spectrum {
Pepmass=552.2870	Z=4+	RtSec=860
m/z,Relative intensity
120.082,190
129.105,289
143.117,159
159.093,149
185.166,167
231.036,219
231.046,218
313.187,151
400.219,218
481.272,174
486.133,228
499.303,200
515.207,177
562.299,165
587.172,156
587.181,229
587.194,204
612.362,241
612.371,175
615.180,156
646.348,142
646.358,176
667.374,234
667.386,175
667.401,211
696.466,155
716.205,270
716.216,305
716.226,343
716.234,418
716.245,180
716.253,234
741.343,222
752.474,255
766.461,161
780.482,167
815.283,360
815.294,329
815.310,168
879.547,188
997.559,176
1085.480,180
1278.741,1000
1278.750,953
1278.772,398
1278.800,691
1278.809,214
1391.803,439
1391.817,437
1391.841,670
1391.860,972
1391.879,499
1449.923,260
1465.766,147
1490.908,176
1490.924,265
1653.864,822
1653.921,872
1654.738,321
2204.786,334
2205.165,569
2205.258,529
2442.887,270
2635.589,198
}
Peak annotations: y6 at 615.180; y7 +T at 716.226; y8 +V at 815.294; y15^2+ at 741.343; b4 at 400.219; b6 +VI at 612.371; b13 at 1278.750; b14 +L at 1391.841; b15 +V at 1490.908; b5-H2O at 481.272
Rank 1: SPSKVILPRGGSVLVTCSTSCD
ID confidence: 90%
Mods: none
Calculated monoisotopic mass: 2205.1133 Da
Bonds covered: 7 of 21
Source protein: Intercellular adhesion molecule 1 (ICAM1, P05362)
Protein positions: 32-53
Species: Homo sapiens
Neutral mass: 2205.119 Da
Order taken from the database: S1-K4, V5-I6, P8-V13, C17-D22

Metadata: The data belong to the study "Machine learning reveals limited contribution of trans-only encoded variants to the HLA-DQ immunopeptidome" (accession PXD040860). The biological source of the sample is Homo sapiens. Sample details: run type: fraction series; strain: IHW09090; material: HLA-homozygous B lymphoblastoid cells; medium: RPMI with 15% fetal bovine serum and sodium pyruvate; extract: HLA-DQ-bound peptides (SPVL3 antibody affinity eluate); fraction: RP-HPLC fraction 20. The samples were not digested with a protease. Source instrument: TripleTOF 5600.